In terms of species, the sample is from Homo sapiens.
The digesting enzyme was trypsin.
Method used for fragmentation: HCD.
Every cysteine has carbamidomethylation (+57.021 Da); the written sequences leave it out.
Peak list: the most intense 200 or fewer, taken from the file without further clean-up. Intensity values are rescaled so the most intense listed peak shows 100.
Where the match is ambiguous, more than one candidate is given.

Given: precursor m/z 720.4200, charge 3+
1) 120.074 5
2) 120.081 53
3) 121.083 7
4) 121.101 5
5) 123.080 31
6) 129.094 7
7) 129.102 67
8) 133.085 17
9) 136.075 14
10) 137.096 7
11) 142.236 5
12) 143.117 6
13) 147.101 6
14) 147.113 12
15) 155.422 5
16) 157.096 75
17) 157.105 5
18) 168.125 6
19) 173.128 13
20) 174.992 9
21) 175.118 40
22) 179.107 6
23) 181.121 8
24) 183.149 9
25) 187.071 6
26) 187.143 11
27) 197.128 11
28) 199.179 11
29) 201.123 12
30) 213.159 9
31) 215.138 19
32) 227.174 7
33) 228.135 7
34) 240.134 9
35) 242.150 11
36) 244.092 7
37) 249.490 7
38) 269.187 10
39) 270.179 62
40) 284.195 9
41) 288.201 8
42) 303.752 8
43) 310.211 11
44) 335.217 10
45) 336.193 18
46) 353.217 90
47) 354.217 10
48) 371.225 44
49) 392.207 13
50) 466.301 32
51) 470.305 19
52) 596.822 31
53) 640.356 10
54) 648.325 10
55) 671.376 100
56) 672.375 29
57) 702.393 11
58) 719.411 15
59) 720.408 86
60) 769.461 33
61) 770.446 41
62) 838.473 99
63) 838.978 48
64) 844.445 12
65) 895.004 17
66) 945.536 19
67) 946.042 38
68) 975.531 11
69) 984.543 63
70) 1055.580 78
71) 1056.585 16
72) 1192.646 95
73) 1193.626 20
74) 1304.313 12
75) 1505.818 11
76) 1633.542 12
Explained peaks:
mz,ion
129.102,a1
157.096,b1
173.128,internal-LS-CO
175.118,y1
187.071,internal-AD
187.143,internal-LT-CO
197.128,internal-VP
199.179,internal-LL-CO
201.123,internal-LS
215.138,internal-LT
227.174,internal-LL
270.179,b2
284.195,internal-LGL
288.201,y2
336.193,y6^2+
353.217,b3-H2O
354.217,b3-H2O 13C
371.225,b3
466.301,b4-H2O
596.822,y11^2+
671.376,y6
672.375,y6 13C
770.446,y7
838.473,y16^2+
838.978,y16^2+ 13C
895.004,y17^2+
945.536,y18^2+
946.042,y18^2+ 13C
984.543,y9
1055.580,y10
1056.585,y10 13C
1192.646,y11
1505.818,y14
Peptide: [Carbamyl]-LLTLGLSLLHADVVPNATIR
Assignment confidence: almost certain, 99%
Could also be: none found
Modifications: carbamylation on the N-terminus
Formula: C97H167N27O28
Precursor mass error: -4.3 ppm
Matched intensity: 68%
Residues the ladder does not order: G5-L6, S7-L9, D12-V13, P15-T18